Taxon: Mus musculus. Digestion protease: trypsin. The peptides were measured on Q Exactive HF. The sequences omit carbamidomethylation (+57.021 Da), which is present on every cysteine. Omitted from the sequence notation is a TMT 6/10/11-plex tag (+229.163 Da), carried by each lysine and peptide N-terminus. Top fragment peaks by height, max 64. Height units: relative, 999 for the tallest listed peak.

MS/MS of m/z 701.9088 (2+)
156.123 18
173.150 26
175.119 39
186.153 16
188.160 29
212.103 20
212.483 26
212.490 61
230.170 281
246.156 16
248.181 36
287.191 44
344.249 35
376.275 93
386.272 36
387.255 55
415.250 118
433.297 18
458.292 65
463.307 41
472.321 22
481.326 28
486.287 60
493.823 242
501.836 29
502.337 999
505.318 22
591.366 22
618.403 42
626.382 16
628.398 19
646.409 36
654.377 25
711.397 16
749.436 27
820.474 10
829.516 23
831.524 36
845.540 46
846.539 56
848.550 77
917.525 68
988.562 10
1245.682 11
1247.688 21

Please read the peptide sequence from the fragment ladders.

The precursor appears at m/z 701.9088 with charge 2+; its neutral mass is 1401.803 Da.

y series from the C-terminal end, starting value H2O + H+ (19.018):
y1 376.275: +357.257 = K(+229.16)
y2 463.307: +87.032 = S
y3 591.366: +128.059 = Q
y5 749.436: +158.070 = a gap that fits A + S, or G + T (order open)
y6 820.474: +71.038 = A
y7 917.525: +97.051 = P
y8 988.562: +71.037 = A
Final y -> MH+: 414.25 = a gap that fits A + N, or G + Q, after taking off the terminal +229.16 (order open)

From the N-terminus, the b series, with one proton (1.007) as its origin:
b1 287.191: +286.184 = G with the terminal +229.16
b2 415.250: +128.059 = Q
b3 486.287: +71.037 = A
b5 654.377: +168.090 = a gap that fits A + P (order open)
b6 711.397: +57.020 = G

Across the two ladders, b 711.397 to the complement of y 591.366: 101.05 = T

For the matched peptide, GQAPAGTQSK, the calculated mass is 1401.798 Da.

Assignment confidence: 99%
Explained peaks: 376.275 y1, 463.307 y2, 591.366 y3, 749.436 y5, 820.474 y6, 917.525 y7, 988.562 y8, 287.191 b1, 415.250 b2, 486.287 b3, 654.377 b5, 711.397 b6, 387.255 a2, 458.292 a3, 626.382 a5, 230.170 whole tag